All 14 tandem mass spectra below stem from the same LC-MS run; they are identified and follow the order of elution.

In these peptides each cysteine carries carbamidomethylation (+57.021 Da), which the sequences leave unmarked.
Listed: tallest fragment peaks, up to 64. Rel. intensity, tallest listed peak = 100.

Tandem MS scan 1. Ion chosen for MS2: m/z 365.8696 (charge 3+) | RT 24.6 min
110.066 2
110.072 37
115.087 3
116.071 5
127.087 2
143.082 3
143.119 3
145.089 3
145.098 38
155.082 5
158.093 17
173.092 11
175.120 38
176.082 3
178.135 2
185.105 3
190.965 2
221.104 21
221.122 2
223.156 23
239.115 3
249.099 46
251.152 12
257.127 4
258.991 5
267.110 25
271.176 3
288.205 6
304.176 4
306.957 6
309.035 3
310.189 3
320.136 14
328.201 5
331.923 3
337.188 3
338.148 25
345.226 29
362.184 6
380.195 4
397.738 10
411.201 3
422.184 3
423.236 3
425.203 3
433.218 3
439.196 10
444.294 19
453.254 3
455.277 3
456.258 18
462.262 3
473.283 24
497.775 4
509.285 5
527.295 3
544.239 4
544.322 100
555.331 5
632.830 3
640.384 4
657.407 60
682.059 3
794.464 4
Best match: TAEHIAQGLR
Certainty: 99%
Chemical formula: C46H78N16O15
Calculated monoisotopic mass: 1094.5833 Da
Error: +3.4 ppm
Neutral mass: 1094.587 Da
Fragment ions: 110.072 is H immonium, 145.098 is a2, 155.082 is b2-18, 158.093 is y1-17, 173.092 is b2, 175.120 is y1, 223.156 is internal-HI-28, 239.115 is internal-EH-28, 249.099 is internal-EH-18, 251.152 is internal-HI, 257.127 is internal-AQG, 267.110 is internal-EH, 271.176 is y2-17, 288.205 is y2, 320.136 is internal-AEH-18, 328.201 is y3-17, 338.148 is internal-AEH, 345.226 is y3, 362.184 is internal-EHI-18, 380.195 is internal-EHI, 397.738 is y7^2, 411.201 is a4, 439.196 is b4, 453.254 is y8-18^2, 455.277 is y4-18, 456.258 is y4-17, 462.262 is y8^2, 473.283 is y4, 497.775 is y9^2, 527.295 is y5-17, 544.322 is y5, 640.384 is y6-17, 657.407 is y6, 794.464 is y7

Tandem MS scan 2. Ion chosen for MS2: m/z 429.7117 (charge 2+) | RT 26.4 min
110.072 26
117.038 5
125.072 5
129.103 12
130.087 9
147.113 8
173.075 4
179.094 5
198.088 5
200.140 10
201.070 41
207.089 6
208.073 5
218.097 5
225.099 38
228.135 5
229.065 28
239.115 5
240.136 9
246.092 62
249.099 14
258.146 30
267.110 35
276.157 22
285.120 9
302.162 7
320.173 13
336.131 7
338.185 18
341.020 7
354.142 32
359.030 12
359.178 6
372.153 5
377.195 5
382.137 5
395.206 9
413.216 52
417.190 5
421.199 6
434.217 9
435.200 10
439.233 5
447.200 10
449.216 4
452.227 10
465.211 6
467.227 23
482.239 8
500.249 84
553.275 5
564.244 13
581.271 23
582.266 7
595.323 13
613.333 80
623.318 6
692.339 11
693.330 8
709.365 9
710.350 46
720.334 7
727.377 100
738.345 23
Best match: MNLSHEK
Certainty: 99%
Chemical formula: C35H59N11O12S
Calculated monoisotopic mass: 857.4065 Da
Error: +2.7 ppm
Neutral mass: 857.409 Da
Fragment ions: 110.072 is H immonium, 129.103 is y1-18, 130.087 is y1-17, 147.113 is y1, 200.140 is internal-NL-28, 207.089 is internal-SH-18, 218.097 is a2, 225.099 is internal-SH, 228.135 is internal-NL, 229.065 is b2-17, 239.115 is internal-HE-28, 246.092 is b2, 249.099 is internal-HE-18, 258.146 is y2-18, 267.110 is internal-HE, 276.157 is y2, 320.173 is internal-LSH-18, 336.131 is internal-SHE-18, 338.185 is internal-LSH, 354.142 is internal-SHE, 359.178 is b3, 395.206 is y3-18, 413.216 is y3, 421.199 is precursor-17^2, 452.227 is internal-NLSH, 467.227 is internal-LSHE, 482.239 is y4-18, 500.249 is y4, 595.323 is y5-18, 613.333 is y5, 709.365 is y6-18, 710.350 is y6-17, 727.377 is y6

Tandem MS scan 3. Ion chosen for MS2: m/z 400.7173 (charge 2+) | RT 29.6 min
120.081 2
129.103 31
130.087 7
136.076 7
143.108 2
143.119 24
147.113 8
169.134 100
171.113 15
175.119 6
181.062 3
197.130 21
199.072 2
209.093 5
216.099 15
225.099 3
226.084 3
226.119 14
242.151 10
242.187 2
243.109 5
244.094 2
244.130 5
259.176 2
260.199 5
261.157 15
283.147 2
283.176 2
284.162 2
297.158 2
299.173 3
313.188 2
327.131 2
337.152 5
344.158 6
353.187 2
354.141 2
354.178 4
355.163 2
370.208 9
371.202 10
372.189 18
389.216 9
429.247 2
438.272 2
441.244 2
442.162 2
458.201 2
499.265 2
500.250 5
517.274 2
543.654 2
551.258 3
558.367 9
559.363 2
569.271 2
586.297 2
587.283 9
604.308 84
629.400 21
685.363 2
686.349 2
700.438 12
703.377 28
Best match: PVSQQNK
Certainty: 99%
Chemical formula: C33H57N11O12
Calculated monoisotopic mass: 799.4188 Da
Error: +1.5 ppm
Neutral mass: 799.420 Da
Fragment ions: 129.103 is y1-18, 130.087 is y1-17, 147.113 is y1, 169.134 is a2, 197.130 is b2, 216.099 is internal-SQ, 243.109 is internal-QN, 244.130 is y2-17, 261.157 is y2, 284.162 is b3, 344.158 is internal-SQQ, 372.189 is y3-17, 389.216 is y3, 458.201 is internal-SQQN, 499.265 is y4-18, 500.250 is y4-17, 517.274 is y4, 586.297 is y5-18, 587.283 is y5-17, 604.308 is y5, 685.363 is y6-18, 686.349 is y6-17, 703.377 is y6

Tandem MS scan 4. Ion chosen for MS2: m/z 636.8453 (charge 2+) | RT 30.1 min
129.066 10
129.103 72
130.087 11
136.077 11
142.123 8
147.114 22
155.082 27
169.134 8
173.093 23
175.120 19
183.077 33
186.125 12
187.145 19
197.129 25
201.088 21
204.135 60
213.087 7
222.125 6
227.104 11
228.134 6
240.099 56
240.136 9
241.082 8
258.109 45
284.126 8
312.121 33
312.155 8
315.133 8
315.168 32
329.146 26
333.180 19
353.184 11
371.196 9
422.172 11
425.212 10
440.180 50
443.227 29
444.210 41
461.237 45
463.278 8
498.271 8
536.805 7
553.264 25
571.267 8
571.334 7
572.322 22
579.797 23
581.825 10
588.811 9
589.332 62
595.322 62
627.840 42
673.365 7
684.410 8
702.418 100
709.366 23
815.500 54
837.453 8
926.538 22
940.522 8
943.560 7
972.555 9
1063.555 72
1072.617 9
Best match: Q[Deamidated]AEQLLKQEGK
Certainty: 99%
Chemical formula: C54H93N15O20
Calculated monoisotopic mass: 1271.6721 Da
Error: +3.1 ppm
Neutral mass: 1271.676 Da
Fragment ions: 129.103 is y1-18, 130.087 is y1-17, 147.114 is y1, 173.093 is a2, 183.077 is b2-18, 186.125 is y2-18, 201.088 is b2, 204.135 is y2, 240.099 is internal-EQ-18, 258.109 is internal-EQ, 312.121 is b3-18, 315.133 is internal-QEG, 315.168 is y3-18, 329.146 is internal-AEQ, 333.180 is y3, 353.184 is internal-EQL-18, 371.196 is internal-EQL, 440.180 is b4-18, 443.227 is y4-18, 444.210 is y4-17, 461.237 is y4, 463.278 is y8-18^2, 536.805 is y9^2, 553.264 is b5-18, 571.267 is b5, 572.322 is y10^2, 589.332 is y5, 627.840 is precursor-18^2, 684.410 is y6-18, 702.418 is y6, 815.500 is y7, 926.538 is y8-17, 940.522 is b8, 943.560 is y8, 1072.617 is y9

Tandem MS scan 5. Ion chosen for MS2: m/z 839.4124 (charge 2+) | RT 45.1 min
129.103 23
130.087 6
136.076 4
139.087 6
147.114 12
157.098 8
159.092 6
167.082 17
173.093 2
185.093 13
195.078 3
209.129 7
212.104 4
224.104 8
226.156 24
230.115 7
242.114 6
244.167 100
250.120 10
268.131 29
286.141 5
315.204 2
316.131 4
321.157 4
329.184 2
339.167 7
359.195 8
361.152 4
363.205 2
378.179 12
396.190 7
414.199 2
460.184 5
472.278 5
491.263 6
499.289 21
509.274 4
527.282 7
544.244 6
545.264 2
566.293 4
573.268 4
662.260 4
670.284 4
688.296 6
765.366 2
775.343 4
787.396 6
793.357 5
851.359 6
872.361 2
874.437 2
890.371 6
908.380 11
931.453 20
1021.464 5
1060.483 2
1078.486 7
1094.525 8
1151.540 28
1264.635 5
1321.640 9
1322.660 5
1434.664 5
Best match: PSTAGLGYGSWEIDPK
Certainty: 99%
Chemical formula: C76H112N18O25
Calculated monoisotopic mass: 1676.8046 Da
Error: +3.4 ppm
Neutral mass: 1676.810 Da
Fragment ions: 129.103 is y1-18, 130.087 is y1-17, 136.076 is Y immonium, 147.114 is y1, 157.098 is a2, 159.092 is W immonium, 167.082 is b2-18, 173.093 is internal-TA, 185.093 is b2, 212.104 is internal-TAG-18, 226.156 is y2-18, 230.115 is internal-TAG, 244.167 is y2, 268.131 is b3-18, 286.141 is b3, 316.131 is internal-WE, 339.167 is b4-18, 359.195 is y3, 396.190 is b5-18, 414.199 is b5, 460.184 is internal-GSWE, 472.278 is y4, 499.289 is a6, 509.274 is b6-18, 527.282 is b6, 544.244 is internal-WEID, 566.293 is b7-18, 787.396 is y6, 874.437 is y7, 931.453 is y8, 1094.525 is y9, 1151.540 is y10, 1264.635 is y11, 1321.640 is y12, 1434.664 is b14

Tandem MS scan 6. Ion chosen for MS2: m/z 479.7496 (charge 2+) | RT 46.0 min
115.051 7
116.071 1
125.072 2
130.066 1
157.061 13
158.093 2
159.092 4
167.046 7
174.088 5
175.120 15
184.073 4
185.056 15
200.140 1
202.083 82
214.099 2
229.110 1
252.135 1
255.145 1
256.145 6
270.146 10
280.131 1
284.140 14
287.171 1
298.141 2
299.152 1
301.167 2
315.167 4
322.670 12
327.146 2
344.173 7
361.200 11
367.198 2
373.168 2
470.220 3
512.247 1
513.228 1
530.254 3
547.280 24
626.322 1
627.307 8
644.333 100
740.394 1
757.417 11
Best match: SNLPWWR
Certainty: 99%
Chemical formula: C46H63N13O10
Calculated monoisotopic mass: 957.4821 Da
Error: +2.7 ppm
Neutral mass: 957.485 Da
Fragment ions: 158.093 is y1-17, 159.092 is W immonium, 174.088 is a2, 175.120 is y1, 184.073 is b2-18, 185.056 is b2-17, 202.083 is b2, 256.145 is internal-PW-28, 284.140 is internal-PW, 287.171 is a3, 298.141 is b3-17, 315.167 is b3, 322.670 is y4^2, 344.173 is y2-17, 361.200 is y2, 373.168 is internal-WW, 470.220 is internal-PWW, 530.254 is y3-17, 547.280 is y3, 626.322 is y4-18, 627.307 is y4-17, 644.333 is y4, 740.394 is y5-17, 757.417 is y5

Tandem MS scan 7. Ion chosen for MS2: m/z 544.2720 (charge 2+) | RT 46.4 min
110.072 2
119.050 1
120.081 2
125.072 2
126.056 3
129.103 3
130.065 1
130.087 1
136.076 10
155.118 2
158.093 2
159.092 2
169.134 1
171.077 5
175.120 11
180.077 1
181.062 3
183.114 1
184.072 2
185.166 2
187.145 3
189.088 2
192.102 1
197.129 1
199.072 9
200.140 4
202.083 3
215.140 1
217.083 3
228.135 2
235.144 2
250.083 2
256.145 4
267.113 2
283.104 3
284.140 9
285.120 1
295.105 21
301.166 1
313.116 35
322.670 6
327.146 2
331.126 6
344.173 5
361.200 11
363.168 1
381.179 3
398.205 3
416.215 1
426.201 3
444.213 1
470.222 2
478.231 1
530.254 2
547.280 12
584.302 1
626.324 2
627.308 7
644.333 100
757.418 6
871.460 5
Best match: ESNLPWWR
Certainty: 99%
Chemical formula: C51H70N14O13
Calculated monoisotopic mass: 1086.5247 Da
Error: +4.4 ppm
Neutral mass: 1086.529 Da
Fragment ions: 158.093 is y1-17, 159.092 is W immonium, 175.120 is y1, 184.072 is internal-SN-18, 189.088 is a2, 199.072 is b2-18, 200.140 is internal-NL-28, 202.083 is internal-SN, 217.083 is b2, 228.135 is internal-NL, 256.145 is internal-PW-28, 284.140 is internal-PW, 313.116 is b3-18, 322.670 is y4^2, 331.126 is b3, 344.173 is y2-17, 361.200 is y2, 416.215 is a4, 426.201 is b4-18, 444.213 is b4, 470.222 is internal-PWW, 530.254 is y3-17, 547.280 is y3, 626.324 is y4-18, 627.308 is y4-17, 644.333 is y4, 757.418 is y5, 871.460 is y6

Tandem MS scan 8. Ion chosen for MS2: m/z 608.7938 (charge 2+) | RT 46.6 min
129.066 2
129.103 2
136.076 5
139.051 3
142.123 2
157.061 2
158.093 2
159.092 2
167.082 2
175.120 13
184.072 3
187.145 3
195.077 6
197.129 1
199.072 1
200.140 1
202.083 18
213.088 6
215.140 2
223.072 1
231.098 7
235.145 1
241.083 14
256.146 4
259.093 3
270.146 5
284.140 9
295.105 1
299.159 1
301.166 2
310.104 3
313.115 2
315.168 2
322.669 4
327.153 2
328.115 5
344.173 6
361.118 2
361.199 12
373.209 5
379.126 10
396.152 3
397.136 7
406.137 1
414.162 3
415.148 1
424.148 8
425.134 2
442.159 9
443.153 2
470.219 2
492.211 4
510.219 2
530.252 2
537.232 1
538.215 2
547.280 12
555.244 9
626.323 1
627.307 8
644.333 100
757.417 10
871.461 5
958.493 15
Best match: EESNLPWWR
Certainty: 99%
Chemical formula: C56H77N15O16
Calculated monoisotopic mass: 1215.5673 Da
Error: +4.7 ppm
Neutral mass: 1215.573 Da
Fragment ions: 158.093 is y1-17, 159.092 is W immonium, 175.120 is y1, 184.072 is internal-SN-18, 202.083 is internal-SN, 231.098 is a2, 241.083 is b2-18, 256.146 is internal-PW-28, 259.093 is b2, 284.140 is internal-PW, 315.168 is internal-SNL, 322.669 is y4^2, 328.115 is b3-18, 344.173 is y2-17, 361.199 is y2, 442.159 is b4-18, 470.219 is internal-PWW, 530.252 is y3-17, 547.280 is y3, 555.244 is b5-18, 626.323 is y4-18, 627.307 is y4-17, 644.333 is y4, 757.417 is y5, 871.461 is y6, 958.493 is y7

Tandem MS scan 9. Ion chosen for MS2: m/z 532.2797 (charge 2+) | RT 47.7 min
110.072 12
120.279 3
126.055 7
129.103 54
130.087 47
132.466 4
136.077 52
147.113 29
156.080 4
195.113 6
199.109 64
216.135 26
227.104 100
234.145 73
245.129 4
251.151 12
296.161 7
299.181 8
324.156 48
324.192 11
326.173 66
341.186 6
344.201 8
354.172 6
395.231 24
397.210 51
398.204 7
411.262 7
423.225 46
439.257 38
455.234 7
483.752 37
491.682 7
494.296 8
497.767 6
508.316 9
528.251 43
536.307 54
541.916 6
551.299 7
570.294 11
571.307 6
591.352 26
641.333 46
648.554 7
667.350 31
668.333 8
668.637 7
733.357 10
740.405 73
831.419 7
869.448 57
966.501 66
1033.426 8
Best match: PPEVLMYSK
Certainty: 99%
Chemical formula: C49H78N10O14S
Calculated monoisotopic mass: 1062.5420 Da
Error: +2.7 ppm
Neutral mass: 1062.545 Da
Fragment ions: 129.103 is y1-18, 130.087 is y1-17, 136.077 is Y immonium, 147.113 is y1, 195.113 is b2, 199.109 is internal-PE-28, 216.135 is y2-18, 227.104 is internal-PE, 234.145 is y2, 296.161 is a3, 324.156 is b3, 326.173 is internal-PEV, 344.201 is internal-VLM, 395.231 is a4, 397.210 is y3, 423.225 is b4, 439.257 is internal-PEVL, 483.752 is y8^2, 508.316 is a5, 528.251 is y4, 536.307 is b5, 570.294 is internal-PEVLM, 641.333 is y5, 667.350 is b6, 733.357 is internal-PEVLMY, 740.405 is y6, 869.448 is y7, 966.501 is y8

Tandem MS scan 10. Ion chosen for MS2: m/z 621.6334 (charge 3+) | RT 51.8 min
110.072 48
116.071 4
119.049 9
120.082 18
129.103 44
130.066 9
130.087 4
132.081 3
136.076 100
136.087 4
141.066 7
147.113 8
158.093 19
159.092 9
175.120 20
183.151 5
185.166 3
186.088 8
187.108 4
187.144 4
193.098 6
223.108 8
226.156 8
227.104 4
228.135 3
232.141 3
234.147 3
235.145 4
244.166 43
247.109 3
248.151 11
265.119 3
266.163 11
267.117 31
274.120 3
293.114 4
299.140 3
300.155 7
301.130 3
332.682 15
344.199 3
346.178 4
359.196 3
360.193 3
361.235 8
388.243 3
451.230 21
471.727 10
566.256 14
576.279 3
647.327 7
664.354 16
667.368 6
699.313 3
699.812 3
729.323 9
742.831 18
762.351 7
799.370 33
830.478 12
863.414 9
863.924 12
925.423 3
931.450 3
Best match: HKLSYYEYDFERGR
Certainty: 99%
Chemical formula: C85H119N23O25
Calculated monoisotopic mass: 1861.8747 Da
Error: +1.9 ppm
Neutral mass: 1861.878 Da
Fragment ions: 110.072 is H immonium, 120.082 is F immonium, 136.076 is Y immonium, 158.093 is y1-17, 175.120 is y1, 232.141 is y2, 248.151 is b2-18, 265.119 is internal-YE-28, 266.163 is b2, 293.114 is internal-YE, 332.682 is y5^2, 361.235 is b3-18, 388.243 is y3, 471.727 is y7^2, 647.327 is y5-17, 664.354 is y5, 699.313 is y10^2, 699.812 is y10^2 13C, 729.323 is b11-18^2, 742.831 is y11^2, 762.351 is y6-17, 799.370 is y12^2, 863.414 is y13^2, 925.423 is y7-17

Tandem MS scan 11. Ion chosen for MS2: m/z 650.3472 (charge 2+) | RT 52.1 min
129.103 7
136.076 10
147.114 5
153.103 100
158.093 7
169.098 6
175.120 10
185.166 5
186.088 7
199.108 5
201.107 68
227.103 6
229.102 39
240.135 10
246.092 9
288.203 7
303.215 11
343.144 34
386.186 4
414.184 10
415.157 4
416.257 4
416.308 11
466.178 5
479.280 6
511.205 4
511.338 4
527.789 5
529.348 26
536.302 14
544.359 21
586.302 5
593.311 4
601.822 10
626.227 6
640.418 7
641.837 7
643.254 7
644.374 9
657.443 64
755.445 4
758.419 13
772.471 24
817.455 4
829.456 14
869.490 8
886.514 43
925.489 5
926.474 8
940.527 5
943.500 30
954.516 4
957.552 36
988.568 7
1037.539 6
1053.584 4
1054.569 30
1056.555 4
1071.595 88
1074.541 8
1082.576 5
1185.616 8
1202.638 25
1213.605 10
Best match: PMNANDLQLRK
Certainty: 99%
Chemical formula: C54H94N18O17S
Calculated monoisotopic mass: 1298.6765 Da
Error: +2.6 ppm
Neutral mass: 1298.680 Da
Fragment ions: 129.103 is y1-18, 147.114 is y1, 158.093 is internal-NA-28, 186.088 is internal-NA, 201.107 is a2, 229.102 is b2, 246.092 is internal-MN, 303.215 is y2, 343.144 is b3, 386.186 is a4, 414.184 is b4, 415.157 is internal-NAND, 479.280 is y8^2, 511.338 is internal-LQLR, 527.789 is y9-17^2, 536.302 is y9^2, 544.359 is y4, 593.311 is y10-17^2, 601.822 is y10^2, 626.227 is b6-17, 640.418 is y5-17, 641.837 is precursor-17^2, 643.254 is b6, 657.443 is y5, 755.445 is y6-17, 772.471 is y6, 869.490 is y7-17, 886.514 is y7, 940.527 is y8-17, 957.552 is y8, 1053.584 is y9-18, 1054.569 is y9-17, 1071.595 is y9, 1185.616 is y10-17, 1202.638 is y10

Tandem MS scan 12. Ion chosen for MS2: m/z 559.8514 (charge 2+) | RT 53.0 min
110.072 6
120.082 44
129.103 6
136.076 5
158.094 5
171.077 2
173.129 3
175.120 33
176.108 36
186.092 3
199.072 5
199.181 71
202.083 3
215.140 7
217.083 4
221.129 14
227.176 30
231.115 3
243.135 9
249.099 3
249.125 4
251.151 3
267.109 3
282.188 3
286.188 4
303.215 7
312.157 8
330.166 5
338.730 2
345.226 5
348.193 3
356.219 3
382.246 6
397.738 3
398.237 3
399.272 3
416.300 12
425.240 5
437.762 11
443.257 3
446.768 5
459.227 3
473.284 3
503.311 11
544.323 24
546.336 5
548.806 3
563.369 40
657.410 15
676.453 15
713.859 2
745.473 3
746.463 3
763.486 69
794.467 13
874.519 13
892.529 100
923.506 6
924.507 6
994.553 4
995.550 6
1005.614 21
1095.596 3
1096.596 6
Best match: ILESIFLKR
Certainty: 99%
Chemical formula: C53H91N13O13
Calculated monoisotopic mass: 1117.6859 Da
Error: +2.1 ppm
Neutral mass: 1117.688 Da
Fragment ions: 120.082 is F immonium, 158.094 is y1-17, 175.120 is y1, 199.072 is internal-ES-18, 199.181 is a2, 215.140 is internal-LE-28, 217.083 is internal-ES, 227.176 is b2, 243.135 is internal-LE, 282.188 is y4^2, 286.188 is y2-17, 303.215 is y2, 312.157 is internal-LES-18, 330.166 is internal-LES, 338.730 is y5^2, 348.193 is internal-SIF, 356.219 is b3, 382.246 is y6^2, 399.272 is y3-17, 416.300 is y3, 425.240 is b4-18, 437.762 is y7-18^2, 446.768 is y7^2, 503.311 is y8^2, 563.369 is y4, 676.453 is y5, 745.473 is y6-18, 746.463 is y6-17, 763.486 is y6, 874.519 is y7-18, 892.529 is y7, 1005.614 is y8
Another precursor seems to contribute: FTNSETAEHIAQGLR/3 at m/z 558.61, with 249.125 is b2, 345.226 is y3, 473.284 is y4, 544.323 is y5, 657.410 is y6, 794.467 is y7, 923.506 is y8, 994.553 is y9, 1095.596 is y10

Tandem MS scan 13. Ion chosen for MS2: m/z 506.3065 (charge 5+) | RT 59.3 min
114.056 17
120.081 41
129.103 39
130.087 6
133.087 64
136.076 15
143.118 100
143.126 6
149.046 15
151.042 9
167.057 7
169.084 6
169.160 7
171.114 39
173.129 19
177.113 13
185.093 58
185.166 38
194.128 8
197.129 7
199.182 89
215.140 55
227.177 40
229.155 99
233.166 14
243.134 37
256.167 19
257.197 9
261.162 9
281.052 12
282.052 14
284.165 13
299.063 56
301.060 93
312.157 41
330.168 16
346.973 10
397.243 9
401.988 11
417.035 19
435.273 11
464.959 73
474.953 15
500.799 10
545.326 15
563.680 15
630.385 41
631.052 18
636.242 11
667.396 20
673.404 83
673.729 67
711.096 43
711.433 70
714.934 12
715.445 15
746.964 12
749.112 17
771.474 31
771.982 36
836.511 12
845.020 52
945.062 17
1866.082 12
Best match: [Acetyl]-AAVILESIFLKRSQQKKKTSPL
Certainty: 99%
Chemical formula: C115H199N31O32
Calculated monoisotopic mass: 2526.4897 Da
Error: +2.5 ppm
Neutral mass: 2526.496 Da
Fragment ions: 114.056 is b1, 120.081 is F immonium, 185.093 is b2, 229.155 is y2, 256.167 is a3, 284.165 is b3, 312.157 is internal-LES-18, 330.168 is internal-LES, 397.243 is b4, 545.326 is y5, 563.680 is y14^3, 630.385 is y16^3, 673.404 is y17^3, 711.096 is y18^3, 711.433 is y18^3 13C, 714.934 is y12^2, 771.474 is y13^2, 771.982 is y13^2 13C, 836.511 is y14-17^2, 845.020 is y14^2, 945.062 is y16^2

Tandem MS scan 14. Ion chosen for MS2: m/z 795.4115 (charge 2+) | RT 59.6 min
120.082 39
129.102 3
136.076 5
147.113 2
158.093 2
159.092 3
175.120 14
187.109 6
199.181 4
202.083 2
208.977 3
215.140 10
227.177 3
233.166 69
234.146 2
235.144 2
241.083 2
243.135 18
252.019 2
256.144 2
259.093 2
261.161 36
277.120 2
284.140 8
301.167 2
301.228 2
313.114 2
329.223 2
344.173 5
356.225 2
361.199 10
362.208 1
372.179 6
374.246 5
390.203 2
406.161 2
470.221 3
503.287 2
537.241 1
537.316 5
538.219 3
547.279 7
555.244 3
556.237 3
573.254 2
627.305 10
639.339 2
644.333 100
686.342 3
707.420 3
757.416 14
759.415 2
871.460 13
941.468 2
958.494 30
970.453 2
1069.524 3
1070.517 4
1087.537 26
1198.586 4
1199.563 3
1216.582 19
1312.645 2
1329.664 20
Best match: FILEESNLPWWR
Certainty: 99%
Chemical formula: C77H108N18O19
Calculated monoisotopic mass: 1588.8038 Da
Error: +2.9 ppm
Neutral mass: 1588.808 Da
Fragment ions: 120.082 is F immonium, 158.093 is y1-17, 159.092 is W immonium, 175.120 is y1, 199.181 is internal-IL-28, 202.083 is internal-SN, 215.140 is internal-LE-28, 227.177 is internal-IL, 233.166 is a2, 241.083 is internal-EE-18, 243.135 is internal-LE, 256.144 is internal-PW-28, 259.093 is internal-EE, 261.161 is b2, 284.140 is internal-PW, 344.173 is y2-17, 361.199 is y2, 372.179 is internal-LEE, 374.246 is b3, 470.221 is internal-PWW, 503.287 is b4, 547.279 is y3, 627.305 is y4-17, 644.333 is y4, 757.416 is y5, 871.460 is y6, 941.468 is y7-17, 958.494 is y7, 1069.524 is y8-18, 1070.517 is y8-17, 1087.537 is y8, 1199.563 is y9-17, 1216.582 is y9, 1312.645 is y10-17, 1329.664 is y10

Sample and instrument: The origin of the sample is Homo sapiens. The data were collected using HCD fragmentation.